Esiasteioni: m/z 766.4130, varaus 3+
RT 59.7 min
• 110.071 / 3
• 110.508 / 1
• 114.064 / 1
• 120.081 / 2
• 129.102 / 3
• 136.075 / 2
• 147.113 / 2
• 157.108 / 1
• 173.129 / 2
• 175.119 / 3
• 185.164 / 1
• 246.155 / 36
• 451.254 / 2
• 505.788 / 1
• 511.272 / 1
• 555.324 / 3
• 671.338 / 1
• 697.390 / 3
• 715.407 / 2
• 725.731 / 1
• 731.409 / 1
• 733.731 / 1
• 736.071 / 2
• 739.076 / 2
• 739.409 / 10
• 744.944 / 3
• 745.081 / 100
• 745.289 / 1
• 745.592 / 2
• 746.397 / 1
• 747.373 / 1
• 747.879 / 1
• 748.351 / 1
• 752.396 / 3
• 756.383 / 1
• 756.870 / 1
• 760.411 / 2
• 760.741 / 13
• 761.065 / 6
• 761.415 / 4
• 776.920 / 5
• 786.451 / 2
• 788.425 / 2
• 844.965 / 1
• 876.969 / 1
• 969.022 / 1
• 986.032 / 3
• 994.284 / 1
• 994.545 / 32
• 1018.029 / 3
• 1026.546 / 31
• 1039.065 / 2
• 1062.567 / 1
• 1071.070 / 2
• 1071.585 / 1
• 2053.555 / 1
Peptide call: RLFNVDRHVGM[+15.9949]AVAGLLADAR - 0.99
Mods: oxidation on M11 | Chemical formula: C99H165N33O28S | Matched intensity: 68% | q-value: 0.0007
Matched peaks:
745.081 → prec-CH4SO³⁺
246.155 → y2
1026.546 → b19²⁺
760.741 → prec-NH3³⁺
776.920 → y15²⁺
110.071 → immonium H
175.119 → y1
697.390 → y7-H2O
1018.029 → b19-NH3²⁺
760.411 → prec-H2O³⁺
786.451 → y8
715.407 → y7
1071.070 → y20²⁺
1039.065 → y20-CH4SO²⁺
451.254 → b7²⁺
120.081 → immonium F
747.879 → b13-NH3²⁺
969.022 → b18²⁺
511.272 → b8-NH3²⁺
1062.567 → y20-NH3²⁺
671.338 → b11²⁺
876.969 → b16²⁺
157.108 → y1-H2O

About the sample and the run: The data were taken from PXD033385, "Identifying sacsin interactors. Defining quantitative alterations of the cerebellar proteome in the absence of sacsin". The study covers Homo sapiens and Mus musculus. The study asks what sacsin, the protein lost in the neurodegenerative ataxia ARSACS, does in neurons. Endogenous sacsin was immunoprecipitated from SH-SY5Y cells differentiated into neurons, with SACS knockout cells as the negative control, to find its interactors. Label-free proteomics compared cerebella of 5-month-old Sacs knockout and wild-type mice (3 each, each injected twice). Sample conditions: strain: C57BL/6; material: cerebellum; genotype: wild type; extract: whole tissue lysate (8 M urea); method: Orbitrap Exploris 480. The enzyme used for digestion was trypsin. Fragmentation: HCD.